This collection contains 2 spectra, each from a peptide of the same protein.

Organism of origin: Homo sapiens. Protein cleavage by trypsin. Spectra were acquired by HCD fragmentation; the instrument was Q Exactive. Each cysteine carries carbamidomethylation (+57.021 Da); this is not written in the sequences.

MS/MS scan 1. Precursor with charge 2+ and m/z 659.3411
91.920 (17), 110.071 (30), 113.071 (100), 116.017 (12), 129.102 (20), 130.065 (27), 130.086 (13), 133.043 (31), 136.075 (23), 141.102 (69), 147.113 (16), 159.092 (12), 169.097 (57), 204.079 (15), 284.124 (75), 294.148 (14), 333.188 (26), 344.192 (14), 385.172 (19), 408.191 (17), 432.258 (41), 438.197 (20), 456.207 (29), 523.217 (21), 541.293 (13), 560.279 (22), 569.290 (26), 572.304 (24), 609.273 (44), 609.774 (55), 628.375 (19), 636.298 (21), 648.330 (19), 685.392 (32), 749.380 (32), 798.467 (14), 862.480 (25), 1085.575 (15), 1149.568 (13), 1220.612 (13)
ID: PADTALLLDNM[+15.9949]K (secure)
Peak labels:
* 129.102 = y1-H2O
* 130.086 = y1-NH3
* 141.102 = a2
* 147.113 = y1
* 169.097 = b2
* 284.124 = b3
* 294.148 = y2
* 344.192 = y3-CH4SO
* 385.172 = b4
* 408.191 = y3
* 438.197 = b5-H2O
* 456.207 = b5
* 523.217 = y4
* 569.290 = b6
* 572.304 = y5-CH4SO
* 636.298 = y5
* 685.392 = y6-CH4SO
* 749.380 = y6
* 798.467 = y7-CH4SO
* 862.480 = y7
* 1085.575 = y10-CH4SO
* 1149.568 = y10
* 1220.612 = y11

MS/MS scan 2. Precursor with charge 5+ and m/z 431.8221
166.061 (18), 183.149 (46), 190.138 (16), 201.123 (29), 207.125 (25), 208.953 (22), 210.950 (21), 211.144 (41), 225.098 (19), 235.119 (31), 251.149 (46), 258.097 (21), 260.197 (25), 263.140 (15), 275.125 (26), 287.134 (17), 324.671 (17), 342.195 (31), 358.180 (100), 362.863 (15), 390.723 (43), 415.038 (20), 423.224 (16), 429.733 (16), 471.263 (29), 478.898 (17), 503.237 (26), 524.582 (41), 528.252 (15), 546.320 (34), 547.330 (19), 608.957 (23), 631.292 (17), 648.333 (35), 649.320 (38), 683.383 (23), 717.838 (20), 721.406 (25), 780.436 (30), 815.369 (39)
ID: PLM[+15.9949]IIHHLDECPHSQALK (secure)
Peak labels:
* 183.149 = a2
* 207.125 = PH-CO internal
* 211.144 = b2
* 225.098 = HS internal
* 235.119 = PH internal
* 251.149 = IH internal
* 260.197 = y2
* 275.125 = HH internal
* 287.134 = SQA internal
* 342.195 = y6^2
* 358.180 = b3
* 362.863 = b9^3
* 390.723 = y7^2
* 429.733 = b7^2
* 471.263 = b4
* 478.898 = y12^3
* 503.237 = HHLD internal
* 524.582 = y13^3
* 546.320 = y5
* 608.957 = b15^3
* 649.320 = y11^2
* 683.383 = y6
* 717.838 = y12^2
* 721.406 = b6
* 780.436 = y7

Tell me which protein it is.
Anterior gradient protein 2 homolog (AGR2, O95994).

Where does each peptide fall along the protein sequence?
PLMIIHHLDECPHSQALK (71-88), PADTALLLDNMK (154-165).

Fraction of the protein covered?
Together they cover 30 out of 175 residues (17%).